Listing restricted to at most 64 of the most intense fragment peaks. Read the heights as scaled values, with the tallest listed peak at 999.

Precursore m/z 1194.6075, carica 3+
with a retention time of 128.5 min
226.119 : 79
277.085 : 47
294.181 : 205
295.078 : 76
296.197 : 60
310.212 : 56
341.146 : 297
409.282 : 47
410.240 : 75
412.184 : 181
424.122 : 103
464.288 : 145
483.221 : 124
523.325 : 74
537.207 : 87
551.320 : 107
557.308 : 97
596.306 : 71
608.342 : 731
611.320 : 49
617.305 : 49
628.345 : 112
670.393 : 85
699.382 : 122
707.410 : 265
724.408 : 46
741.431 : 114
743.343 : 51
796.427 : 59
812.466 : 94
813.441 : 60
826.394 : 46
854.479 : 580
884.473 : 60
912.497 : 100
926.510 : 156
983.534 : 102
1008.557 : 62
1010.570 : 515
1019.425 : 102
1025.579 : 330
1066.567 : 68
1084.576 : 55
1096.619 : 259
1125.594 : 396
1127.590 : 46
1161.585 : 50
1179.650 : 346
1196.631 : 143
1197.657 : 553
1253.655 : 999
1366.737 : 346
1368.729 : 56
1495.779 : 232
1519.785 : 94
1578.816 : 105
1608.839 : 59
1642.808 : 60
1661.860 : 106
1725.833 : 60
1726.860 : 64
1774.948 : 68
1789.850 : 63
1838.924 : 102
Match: LPVVNFAAGGVATPQDAALM[Oxidation]M[Oxidation]ELGADGVFVGSGIFK
Assignment confidence: 99%
PTMs: oxidation on M20 and oxidation on M21; Molecular formula: C161H253N39O49S2; Calculated mass: 3580.7946 Da; Backbone bonds with an ion: 25 of 35; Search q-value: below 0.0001; Protein: Pyridoxal 5'-phosphate synthase subunit PdxS (pdxS, P60797); Protein positions: 206-241; Organism: Staphylococcus aureus; Order not shown by the fragments: L1-V3, P14-A17, A18-L19, G27-V28, G33-I34, F35-K36
Identified fragments:
226.119 : 79 PQ internal
277.085 : 47 M[Oxidation]E internal
294.181 : 205 y2
295.078 : 76 M[Oxidation]M[Oxidation] internal
296.197 : 60 PVV internal
310.212 : 56 b3
341.146 : 297 PQD internal
409.282 : 47 b4
410.240 : 75 PVVN internal
412.184 : 181 PQDA internal
424.122 : 103 M[Oxidation]M[Oxidation]E internal
464.288 : 145 y4
483.221 : 124 PQDAA internal
523.325 : 74 b5
537.207 : 87 LM[Oxidation]M[Oxidation]E internal
551.320 : 107 y5
557.308 : 97 PVVNF internal
596.306 : 71 PQDAAL internal
608.342 : 731 y6
611.320 : 49 ?
617.305 : 49 ?
628.345 : 112 PVVNFA internal
670.393 : 85 b6
699.382 : 122 ?
707.410 : 265 y7
724.408 : 46 b7-NH3
741.431 : 114 b7
743.343 : 51 ?
796.427 : 59 ?
812.466 : 94 b8
813.441 : 60 ?
826.394 : 46 ?
854.479 : 580 y8
884.473 : 60 ?
912.497 : 100 ?
926.510 : 156 b10
983.534 : 102 ?
1008.557 : 62 b11-NH3
1010.570 : 515 y10
1019.425 : 102 ?
1025.579 : 330 b11
1066.567 : 68 ?
1084.576 : 55 ?
1096.619 : 259 b12
1125.594 : 396 y11
1127.590 : 46 ?
1161.585 : 50 ?
1179.650 : 346 b13-H2O
1196.631 : 143 y12
1197.657 : 553 b13
1253.655 : 999 y13
1366.737 : 346 y14
1368.729 : 56 ?
1495.779 : 232 y15
1519.785 : 94 b16-H2O
1578.816 : 105 y16-CH4SO
1608.839 : 59 b17
1642.808 : 60 y16
1661.860 : 106 b18-H2O
1725.833 : 60 ?
1726.860 : 64 ?
1774.948 : 68 b19-H2O
1789.850 : 63 y17
1838.924 : 102 ?

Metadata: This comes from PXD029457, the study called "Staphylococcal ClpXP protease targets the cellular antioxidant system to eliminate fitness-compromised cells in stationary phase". Sampled organism(s): Staphylococcus aureus. The proteins underwent trypsin digestion. Instrument for these spectra: Orbitrap Fusion Lumos.